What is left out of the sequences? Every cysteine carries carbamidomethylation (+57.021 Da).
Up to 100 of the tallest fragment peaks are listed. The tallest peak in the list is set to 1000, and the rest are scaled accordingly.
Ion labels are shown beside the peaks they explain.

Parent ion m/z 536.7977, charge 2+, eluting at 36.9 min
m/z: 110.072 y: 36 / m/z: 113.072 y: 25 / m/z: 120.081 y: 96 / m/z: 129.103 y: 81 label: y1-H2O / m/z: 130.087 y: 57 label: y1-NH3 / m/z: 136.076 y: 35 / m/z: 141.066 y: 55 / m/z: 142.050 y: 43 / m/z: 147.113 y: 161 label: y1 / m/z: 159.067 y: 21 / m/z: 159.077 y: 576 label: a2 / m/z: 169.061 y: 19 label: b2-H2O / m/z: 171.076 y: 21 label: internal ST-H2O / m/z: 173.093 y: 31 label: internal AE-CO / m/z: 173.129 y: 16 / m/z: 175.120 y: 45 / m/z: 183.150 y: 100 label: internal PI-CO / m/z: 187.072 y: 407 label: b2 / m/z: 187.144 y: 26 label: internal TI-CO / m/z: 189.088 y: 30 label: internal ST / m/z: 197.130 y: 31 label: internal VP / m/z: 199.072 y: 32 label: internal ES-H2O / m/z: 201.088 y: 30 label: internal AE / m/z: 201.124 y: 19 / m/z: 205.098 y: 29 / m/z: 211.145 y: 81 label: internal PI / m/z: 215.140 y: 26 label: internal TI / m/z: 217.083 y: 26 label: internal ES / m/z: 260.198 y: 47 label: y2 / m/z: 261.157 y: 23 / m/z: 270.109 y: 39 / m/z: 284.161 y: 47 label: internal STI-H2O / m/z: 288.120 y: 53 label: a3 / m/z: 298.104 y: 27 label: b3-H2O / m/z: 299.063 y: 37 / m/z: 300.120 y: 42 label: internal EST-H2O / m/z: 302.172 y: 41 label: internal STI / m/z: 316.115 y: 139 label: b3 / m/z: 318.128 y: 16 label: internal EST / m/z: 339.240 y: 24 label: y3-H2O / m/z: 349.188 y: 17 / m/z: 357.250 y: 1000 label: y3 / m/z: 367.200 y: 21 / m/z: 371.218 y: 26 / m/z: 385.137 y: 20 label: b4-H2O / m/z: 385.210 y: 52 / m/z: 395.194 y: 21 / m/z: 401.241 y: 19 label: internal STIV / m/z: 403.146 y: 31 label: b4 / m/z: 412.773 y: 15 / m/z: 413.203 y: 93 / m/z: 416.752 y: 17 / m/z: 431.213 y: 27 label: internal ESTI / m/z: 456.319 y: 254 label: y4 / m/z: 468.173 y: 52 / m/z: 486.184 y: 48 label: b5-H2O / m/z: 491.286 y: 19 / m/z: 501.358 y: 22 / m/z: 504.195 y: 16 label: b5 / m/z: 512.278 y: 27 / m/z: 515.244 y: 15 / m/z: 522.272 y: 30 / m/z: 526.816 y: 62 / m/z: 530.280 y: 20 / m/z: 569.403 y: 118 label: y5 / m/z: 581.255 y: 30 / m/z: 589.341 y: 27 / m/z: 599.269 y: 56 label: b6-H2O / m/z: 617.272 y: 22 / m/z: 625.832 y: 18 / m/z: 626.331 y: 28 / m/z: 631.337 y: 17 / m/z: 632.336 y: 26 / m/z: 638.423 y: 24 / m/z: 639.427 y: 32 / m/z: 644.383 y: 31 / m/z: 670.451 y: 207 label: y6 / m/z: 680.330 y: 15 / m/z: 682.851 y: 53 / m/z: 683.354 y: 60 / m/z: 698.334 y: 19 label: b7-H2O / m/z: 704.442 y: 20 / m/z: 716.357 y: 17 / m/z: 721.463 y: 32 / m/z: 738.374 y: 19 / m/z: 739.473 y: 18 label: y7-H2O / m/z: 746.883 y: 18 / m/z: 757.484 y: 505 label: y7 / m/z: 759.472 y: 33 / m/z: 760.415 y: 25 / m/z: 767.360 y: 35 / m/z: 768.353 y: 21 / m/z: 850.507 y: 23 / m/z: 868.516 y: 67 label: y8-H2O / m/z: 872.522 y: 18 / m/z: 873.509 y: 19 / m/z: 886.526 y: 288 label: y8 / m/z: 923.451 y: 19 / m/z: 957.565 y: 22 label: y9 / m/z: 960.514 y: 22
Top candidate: N(+0.98)AESTIVPIK [almost certain]
Modifications: deamidation on N1
Bonds covered: 9 of 9
Source protein: Low-density lipoprotein receptor class A domain-containing protein 4 (LDLRAD4, O15165)
Position in protein: 287-296
Taxon: Homo sapiens

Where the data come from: Sample: Homo sapiens. Fragmentation: HCD.